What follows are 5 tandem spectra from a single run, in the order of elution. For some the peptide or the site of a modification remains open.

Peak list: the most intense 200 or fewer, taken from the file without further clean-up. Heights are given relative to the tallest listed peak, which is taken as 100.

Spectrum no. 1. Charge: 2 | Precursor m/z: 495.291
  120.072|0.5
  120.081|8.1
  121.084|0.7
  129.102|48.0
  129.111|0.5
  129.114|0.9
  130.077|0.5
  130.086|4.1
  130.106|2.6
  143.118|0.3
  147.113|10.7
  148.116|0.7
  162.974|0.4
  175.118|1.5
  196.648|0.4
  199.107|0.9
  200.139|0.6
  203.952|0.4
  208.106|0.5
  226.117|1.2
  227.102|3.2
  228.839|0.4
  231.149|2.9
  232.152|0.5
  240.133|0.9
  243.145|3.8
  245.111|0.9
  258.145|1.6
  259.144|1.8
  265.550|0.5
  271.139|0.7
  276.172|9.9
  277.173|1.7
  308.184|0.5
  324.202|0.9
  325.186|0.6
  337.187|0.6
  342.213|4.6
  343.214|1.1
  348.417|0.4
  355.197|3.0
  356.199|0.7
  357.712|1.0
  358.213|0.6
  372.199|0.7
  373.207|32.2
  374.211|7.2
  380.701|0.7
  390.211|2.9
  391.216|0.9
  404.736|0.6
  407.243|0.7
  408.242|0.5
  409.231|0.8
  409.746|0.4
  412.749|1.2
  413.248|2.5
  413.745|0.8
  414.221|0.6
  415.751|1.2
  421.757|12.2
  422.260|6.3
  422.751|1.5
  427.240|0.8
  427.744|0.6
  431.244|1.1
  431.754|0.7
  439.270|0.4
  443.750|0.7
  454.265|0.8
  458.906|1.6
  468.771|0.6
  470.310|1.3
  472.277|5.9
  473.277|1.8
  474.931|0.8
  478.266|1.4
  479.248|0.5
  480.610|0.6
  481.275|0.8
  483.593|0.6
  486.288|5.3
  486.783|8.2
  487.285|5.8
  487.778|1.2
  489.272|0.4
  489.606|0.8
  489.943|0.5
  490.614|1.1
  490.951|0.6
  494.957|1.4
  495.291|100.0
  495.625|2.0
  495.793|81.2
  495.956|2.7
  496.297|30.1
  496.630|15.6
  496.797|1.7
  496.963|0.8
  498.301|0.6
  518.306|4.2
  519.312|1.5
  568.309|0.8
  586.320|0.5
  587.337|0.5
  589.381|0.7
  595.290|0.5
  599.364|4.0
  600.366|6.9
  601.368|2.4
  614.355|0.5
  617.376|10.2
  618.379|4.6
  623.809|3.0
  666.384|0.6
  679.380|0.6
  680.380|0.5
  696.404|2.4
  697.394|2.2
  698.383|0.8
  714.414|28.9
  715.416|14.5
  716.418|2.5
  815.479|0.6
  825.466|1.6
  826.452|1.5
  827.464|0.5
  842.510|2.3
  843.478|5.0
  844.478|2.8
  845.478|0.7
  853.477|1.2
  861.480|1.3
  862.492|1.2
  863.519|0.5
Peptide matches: none found

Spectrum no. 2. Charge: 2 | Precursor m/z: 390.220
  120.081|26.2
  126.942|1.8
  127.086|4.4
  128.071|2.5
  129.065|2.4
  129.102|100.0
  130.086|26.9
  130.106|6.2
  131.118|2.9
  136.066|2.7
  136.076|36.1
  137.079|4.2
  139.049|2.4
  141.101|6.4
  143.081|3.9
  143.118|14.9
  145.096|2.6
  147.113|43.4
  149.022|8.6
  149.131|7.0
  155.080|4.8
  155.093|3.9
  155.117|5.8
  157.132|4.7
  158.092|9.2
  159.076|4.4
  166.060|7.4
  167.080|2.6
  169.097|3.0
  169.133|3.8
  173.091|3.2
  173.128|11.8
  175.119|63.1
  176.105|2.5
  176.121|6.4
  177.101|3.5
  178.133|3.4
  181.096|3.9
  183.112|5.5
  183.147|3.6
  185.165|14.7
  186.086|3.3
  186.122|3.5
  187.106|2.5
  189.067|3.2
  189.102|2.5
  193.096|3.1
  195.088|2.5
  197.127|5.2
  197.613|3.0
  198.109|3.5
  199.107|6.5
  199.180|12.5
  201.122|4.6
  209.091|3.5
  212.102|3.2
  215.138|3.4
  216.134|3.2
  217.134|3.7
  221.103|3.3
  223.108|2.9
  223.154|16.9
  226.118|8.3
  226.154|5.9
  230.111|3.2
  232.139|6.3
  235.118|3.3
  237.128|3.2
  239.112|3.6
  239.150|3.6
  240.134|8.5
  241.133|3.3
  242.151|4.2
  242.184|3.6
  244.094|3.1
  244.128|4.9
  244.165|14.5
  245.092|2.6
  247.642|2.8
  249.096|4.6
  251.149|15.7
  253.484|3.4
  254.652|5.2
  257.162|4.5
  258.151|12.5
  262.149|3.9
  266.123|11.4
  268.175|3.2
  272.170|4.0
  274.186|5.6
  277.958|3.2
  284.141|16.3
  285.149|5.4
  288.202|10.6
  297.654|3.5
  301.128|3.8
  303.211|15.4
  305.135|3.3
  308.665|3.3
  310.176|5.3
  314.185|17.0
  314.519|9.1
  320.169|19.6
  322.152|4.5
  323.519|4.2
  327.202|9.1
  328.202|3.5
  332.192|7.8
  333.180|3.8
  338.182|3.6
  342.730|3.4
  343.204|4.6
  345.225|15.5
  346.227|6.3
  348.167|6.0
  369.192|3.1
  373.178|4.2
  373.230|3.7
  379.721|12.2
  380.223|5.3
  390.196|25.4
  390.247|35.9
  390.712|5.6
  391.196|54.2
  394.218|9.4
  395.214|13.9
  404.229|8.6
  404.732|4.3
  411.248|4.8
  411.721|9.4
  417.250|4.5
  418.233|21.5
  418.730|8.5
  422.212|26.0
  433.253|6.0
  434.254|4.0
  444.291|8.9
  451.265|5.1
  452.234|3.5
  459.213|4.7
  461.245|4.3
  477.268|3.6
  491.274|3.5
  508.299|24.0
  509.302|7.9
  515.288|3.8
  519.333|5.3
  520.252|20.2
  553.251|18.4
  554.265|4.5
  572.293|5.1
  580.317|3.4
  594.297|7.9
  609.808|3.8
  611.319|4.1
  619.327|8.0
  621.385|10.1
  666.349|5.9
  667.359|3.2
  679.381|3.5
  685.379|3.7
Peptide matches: no reliable match

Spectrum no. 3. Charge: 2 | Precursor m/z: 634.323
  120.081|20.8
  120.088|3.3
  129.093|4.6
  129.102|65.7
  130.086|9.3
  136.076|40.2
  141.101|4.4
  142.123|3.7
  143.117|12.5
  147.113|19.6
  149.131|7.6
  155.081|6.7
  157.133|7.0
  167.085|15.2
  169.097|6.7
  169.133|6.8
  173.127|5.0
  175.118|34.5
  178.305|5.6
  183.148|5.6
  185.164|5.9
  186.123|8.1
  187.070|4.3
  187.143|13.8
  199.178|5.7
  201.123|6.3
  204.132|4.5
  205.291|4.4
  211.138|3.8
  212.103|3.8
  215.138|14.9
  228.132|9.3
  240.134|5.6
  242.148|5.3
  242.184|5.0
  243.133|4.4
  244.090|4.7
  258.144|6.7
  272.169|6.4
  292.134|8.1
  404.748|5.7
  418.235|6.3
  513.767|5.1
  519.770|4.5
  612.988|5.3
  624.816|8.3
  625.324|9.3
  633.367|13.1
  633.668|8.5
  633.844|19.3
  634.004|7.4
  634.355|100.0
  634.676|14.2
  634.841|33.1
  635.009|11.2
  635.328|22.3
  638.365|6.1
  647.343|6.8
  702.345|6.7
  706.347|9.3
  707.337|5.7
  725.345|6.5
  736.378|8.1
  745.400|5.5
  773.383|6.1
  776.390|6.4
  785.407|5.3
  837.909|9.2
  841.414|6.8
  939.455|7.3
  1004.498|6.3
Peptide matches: no confident match

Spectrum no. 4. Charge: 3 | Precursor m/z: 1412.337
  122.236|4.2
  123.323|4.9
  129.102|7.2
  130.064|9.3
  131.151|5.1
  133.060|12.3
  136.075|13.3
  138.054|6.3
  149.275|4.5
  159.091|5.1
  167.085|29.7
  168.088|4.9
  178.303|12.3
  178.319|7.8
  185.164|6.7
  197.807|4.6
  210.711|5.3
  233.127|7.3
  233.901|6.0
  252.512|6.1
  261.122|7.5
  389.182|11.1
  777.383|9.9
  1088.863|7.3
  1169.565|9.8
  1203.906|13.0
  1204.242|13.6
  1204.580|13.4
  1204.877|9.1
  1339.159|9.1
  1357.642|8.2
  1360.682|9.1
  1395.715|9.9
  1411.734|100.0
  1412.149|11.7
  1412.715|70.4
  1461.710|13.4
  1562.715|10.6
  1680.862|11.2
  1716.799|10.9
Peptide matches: none found

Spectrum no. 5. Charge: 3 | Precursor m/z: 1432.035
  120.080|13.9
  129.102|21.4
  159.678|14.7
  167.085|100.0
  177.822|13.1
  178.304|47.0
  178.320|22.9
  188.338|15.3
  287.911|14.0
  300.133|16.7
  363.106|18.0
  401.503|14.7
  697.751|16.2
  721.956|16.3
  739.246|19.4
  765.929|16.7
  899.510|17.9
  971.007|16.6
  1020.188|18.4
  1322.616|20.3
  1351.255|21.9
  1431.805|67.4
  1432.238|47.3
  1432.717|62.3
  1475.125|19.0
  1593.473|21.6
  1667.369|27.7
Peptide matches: none found

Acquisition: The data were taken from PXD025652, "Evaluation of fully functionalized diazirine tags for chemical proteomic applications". The sample analysed here came from Homo sapiens. The protein sample was treated with trypsin for digestion. Precursors were fragmented using HCD; instrument: Orbitrap Fusion Lumos.